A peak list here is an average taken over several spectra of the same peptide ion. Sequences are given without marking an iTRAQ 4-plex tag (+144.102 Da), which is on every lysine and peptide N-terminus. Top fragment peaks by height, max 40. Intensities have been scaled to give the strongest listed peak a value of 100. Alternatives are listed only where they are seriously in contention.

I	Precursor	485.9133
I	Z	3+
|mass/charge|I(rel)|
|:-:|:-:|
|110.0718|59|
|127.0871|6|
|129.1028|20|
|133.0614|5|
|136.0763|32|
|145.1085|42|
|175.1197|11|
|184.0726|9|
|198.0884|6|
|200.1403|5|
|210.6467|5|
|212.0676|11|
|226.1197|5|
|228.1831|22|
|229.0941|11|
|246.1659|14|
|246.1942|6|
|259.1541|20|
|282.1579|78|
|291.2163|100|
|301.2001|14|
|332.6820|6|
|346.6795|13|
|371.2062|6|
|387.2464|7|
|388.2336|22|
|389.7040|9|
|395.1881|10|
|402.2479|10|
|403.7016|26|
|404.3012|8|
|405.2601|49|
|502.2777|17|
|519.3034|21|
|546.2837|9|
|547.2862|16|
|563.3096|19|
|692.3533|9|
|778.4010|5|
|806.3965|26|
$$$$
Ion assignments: 291.2163 (y1); 405.2601 (y2); 519.3034 (y3); 563.3096 (b3); 282.1579 (b3^2); 692.3533 (b4); 346.6795 (b4^2); 806.3965 (b5); 403.7016 (b5^2); 387.2464 (y2-H2O); 388.2336 (y2-NH3); 502.2777 (y3-NH3); 546.2837 (b3-NH3); 395.1881 (b5-NH3^2); 778.4010 (a5); 229.0941 (int NN); 145.1085 (cleaved tag)
Peptide: RFDENMNNK, confident
Bond coverage: 6 of 8

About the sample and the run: The sample originates from Plasmodium falciparum. Tandem mass spectra were obtained by HCD.